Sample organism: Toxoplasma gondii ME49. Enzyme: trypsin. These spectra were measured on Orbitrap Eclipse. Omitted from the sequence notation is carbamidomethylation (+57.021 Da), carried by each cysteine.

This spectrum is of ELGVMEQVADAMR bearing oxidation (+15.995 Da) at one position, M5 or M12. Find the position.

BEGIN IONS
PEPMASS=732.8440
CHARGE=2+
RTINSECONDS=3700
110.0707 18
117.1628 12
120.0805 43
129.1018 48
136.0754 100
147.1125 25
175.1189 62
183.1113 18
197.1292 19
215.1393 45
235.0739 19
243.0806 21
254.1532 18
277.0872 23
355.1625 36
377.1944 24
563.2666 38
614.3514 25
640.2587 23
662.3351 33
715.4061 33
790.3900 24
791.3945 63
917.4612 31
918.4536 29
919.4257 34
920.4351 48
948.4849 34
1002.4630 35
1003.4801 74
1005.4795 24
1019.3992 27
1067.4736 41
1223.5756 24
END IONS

Localization to M5 is in line with y(5) at 563.2666, y(6) at 662.3351 and y(8) at 919.4257; localization to M12 is not. The modification is on M5: ELGVM[Oxidation]EQVADAMR.

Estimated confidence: 0.99
Explained peaks: y(1) at 175.1189; a(2) at 215.1393; y(5) at 563.2666; y(9)-CH4SO at 1002.4630; y(8) at 919.4257; y(6) at 662.3351; y(3) at 377.1944; y(7) at 790.3900